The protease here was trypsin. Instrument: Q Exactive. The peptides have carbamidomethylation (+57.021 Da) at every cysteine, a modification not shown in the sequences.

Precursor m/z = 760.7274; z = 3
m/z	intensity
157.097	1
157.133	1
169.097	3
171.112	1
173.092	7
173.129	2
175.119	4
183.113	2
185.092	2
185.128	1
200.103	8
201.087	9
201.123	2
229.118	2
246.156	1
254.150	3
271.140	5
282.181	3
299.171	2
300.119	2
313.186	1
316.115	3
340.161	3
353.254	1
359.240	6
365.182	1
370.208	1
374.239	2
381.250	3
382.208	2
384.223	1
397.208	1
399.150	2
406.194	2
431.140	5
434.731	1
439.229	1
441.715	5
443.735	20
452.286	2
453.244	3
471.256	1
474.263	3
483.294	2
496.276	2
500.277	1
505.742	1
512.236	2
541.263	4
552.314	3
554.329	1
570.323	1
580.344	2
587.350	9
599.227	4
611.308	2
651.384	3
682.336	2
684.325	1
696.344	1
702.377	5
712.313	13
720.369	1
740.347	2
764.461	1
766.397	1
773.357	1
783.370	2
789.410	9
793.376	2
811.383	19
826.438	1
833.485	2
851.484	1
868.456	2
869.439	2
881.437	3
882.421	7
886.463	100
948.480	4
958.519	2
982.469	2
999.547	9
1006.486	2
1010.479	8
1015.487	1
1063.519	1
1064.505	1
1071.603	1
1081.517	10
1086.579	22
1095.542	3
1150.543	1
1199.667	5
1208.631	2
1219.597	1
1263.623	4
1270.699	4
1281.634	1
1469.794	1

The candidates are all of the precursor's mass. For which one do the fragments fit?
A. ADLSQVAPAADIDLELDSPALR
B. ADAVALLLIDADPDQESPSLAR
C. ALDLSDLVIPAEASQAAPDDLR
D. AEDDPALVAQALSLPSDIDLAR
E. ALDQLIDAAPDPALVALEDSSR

(D)
Counting the matched b and y ions gives 2 for A, 3 for B, 3 for C, 25 for D and 2 for E.

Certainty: confident
Peaks accounted for:
- 157.097: int. PS-CO
- 157.133: int. AL-CO
- 169.097: int. PA
- 171.112: int. VA
- 173.092: a2
- 173.129: int. LS-CO
- 175.119: y1
- 183.113: int. LS-H2O
- 185.092: int. PS
- 185.128: int. AL
- 200.103: int. AQ
- 201.087: b2
- 201.123: int. LS
- 229.118: int. DI
- 246.156: y2
- 271.140: int. AQA
- 282.181: int. PAL
- 299.171: int. VAQ
- 300.119: int. PSD
- 313.186: int. QAL
- 316.115: b3
- 359.240: y3
- 370.208: int. VAQA
- 381.250: int. PALV
- 384.223: int. AQAL
- 397.208: int. DPAL
- 399.150: int. DDPA
- 431.140: b4
- 434.731: y8-H2O++
- 443.735: y8++
- 452.286: int. PALVA
- 474.263: y4
- 500.277: y9++
- 570.323: y5-NH3
- 580.344: int. PALVAQ
- 587.350: y5
- 599.227: b6
- 702.377: y6
- 712.313: b7
- 789.410: y7
- 793.376: b8-H2O
- 811.383: b8
- 868.456: y8-H2O
- 869.439: y8-NH3
- 882.421: b9
- 886.463: y8
- 999.547: y9
- 1010.479: b10
- 1081.517: b11
- 1086.579: y10
- 1199.667: y11
- 1263.623: b13-H2O
- 1270.699: y12
- 1281.634: b13
- 1469.794: y14